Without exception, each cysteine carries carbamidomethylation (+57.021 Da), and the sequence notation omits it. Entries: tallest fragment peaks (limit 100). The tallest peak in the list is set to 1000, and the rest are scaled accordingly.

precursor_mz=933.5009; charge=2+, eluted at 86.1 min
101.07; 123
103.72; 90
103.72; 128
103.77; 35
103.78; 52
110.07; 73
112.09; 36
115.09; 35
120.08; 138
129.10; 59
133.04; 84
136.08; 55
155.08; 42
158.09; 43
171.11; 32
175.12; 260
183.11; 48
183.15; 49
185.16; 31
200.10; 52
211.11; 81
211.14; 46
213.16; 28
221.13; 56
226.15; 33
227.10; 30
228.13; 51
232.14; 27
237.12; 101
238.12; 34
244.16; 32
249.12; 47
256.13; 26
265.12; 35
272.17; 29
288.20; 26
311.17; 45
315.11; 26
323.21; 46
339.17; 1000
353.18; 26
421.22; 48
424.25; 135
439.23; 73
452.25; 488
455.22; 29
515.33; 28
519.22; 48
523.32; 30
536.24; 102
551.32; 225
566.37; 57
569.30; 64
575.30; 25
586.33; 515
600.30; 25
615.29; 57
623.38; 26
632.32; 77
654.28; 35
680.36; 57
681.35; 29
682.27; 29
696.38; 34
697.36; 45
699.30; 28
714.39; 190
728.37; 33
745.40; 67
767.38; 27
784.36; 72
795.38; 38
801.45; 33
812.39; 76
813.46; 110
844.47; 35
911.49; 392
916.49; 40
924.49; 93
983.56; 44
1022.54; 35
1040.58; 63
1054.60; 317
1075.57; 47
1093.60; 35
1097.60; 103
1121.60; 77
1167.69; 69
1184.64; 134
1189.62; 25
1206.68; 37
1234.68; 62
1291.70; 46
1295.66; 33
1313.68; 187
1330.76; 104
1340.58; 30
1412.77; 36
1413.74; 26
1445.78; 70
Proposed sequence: TYRDYLPLVLGPTAMR (confidence 0.99)
Modifications: none; Calculated mass: 1864.9869 Da; Precursor mass error: +0.2 ppm; Share of listed intensity explained: 28%; Bond coverage: 10 of 15; Species: Homo sapiens; Precursor neutral mass: 1864.987 Da
Fragment matches: 112.09 imm. R-17; 136.08 imm. Y; 158.09 y(1)-17; 175.12 y(1); 237.12 a(2); 238.12 int. GPT-18; 256.13 int. GPT; 265.12 b(2); 421.22 b(3); 519.22 b(4)-17; 536.24 b(4); 575.30 y(5); 615.29 y(6)-17; 632.32 y(6); 714.39 y(13)-18^2; 728.37 y(7)-17; 745.40 y(7); 801.45 y(14)^2; 812.39 b(6); 844.47 y(8); 924.49 p-18^2; 1022.54 b(8); 1054.60 y(10); 1093.60 a(9); 1121.60 b(9); 1167.69 y(11); 1206.68 a(10); 1234.68 b(10); 1291.70 b(11); 1330.76 y(12); 1445.78 y(13)

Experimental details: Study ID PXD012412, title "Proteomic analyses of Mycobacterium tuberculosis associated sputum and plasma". The study's record names Mycobacterium tuberculosis and Homo sapiens. The sample: extract: FASP tryptic digest. Digestion was done with trypsin. MS instrument: Q Exactive | fragmentation: HCD.